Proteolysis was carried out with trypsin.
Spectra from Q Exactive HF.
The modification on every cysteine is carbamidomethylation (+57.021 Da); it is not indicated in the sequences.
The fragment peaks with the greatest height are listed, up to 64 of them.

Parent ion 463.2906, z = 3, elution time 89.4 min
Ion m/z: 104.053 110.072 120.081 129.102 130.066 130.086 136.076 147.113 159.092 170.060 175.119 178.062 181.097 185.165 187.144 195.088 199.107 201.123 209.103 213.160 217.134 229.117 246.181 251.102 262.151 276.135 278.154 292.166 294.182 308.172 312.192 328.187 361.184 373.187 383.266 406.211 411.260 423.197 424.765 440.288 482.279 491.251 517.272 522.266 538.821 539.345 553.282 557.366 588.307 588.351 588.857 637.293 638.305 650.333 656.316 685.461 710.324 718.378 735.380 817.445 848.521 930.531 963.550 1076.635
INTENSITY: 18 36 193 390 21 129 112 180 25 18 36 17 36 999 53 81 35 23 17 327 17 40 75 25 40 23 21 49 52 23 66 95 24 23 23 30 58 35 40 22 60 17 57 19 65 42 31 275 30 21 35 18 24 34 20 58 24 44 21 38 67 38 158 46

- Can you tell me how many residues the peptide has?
  12 residues long.

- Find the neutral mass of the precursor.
  1386.850 Da, found by subtracting 1.00728 from the m/z and multiplying the difference by 3.

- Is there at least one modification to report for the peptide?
  No reportable modification.

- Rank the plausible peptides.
  VIVIDYKPTIVK (99%)

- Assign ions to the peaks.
    147.113 y1
  246.181 y2
  557.366 y5
  685.461 y6
  848.521 y7
  424.765 y7++
  963.550 y8
  482.279 y8++
  1076.635 y9
  538.821 y9++
  588.351 y10++
  213.160 b2
  129.102 y1-H2O
  130.086 y1-NH3
  185.165 a2
  181.097 int PT-H2O
  199.107 int PT
  201.123 int ID-CO
  229.117 int ID
  292.166 int YK
  294.182 int PTI-H2O
  312.192 int PTI
  328.187 int VID
  411.260 int PTIV
  440.288 int KPTI
  491.251 int VIDY
  136.076 imm. Y
Likely also present: GHIDVDTPFGAMK (3+, m/z 463.23): b2 195.088, y2 278.154, b3 308.172, y4 406.211, b4 423.197, b5 522.266, y5 553.282, b6 637.293, y6 650.333